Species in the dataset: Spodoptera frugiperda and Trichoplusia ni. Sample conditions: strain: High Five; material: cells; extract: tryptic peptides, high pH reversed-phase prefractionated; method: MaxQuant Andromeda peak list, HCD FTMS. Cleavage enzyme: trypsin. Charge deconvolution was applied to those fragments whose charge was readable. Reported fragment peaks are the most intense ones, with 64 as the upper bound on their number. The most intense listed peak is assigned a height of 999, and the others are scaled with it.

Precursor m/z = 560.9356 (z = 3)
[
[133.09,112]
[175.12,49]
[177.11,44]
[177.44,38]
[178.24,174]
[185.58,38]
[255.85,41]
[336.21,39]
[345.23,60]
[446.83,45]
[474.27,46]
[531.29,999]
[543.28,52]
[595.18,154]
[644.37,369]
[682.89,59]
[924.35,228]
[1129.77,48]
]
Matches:
- TC[Carbamidomethyl]DM[Oxidation]ALTDLLGELGR, probability 99%
Elemental formula: C68H117N19O26S2 | Calculated mass: 1679.7859 Da | Intensity explained: 73% | Bond coverage: 7 of 14 | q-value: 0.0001 | Order not fixed by the main ion series: T1-A5, L6-D8, L13-G14
Assignments:
175.12	y1
345.23	y3
474.27	y4
531.29	y5
644.37	y6
595.18	b5
924.35	b8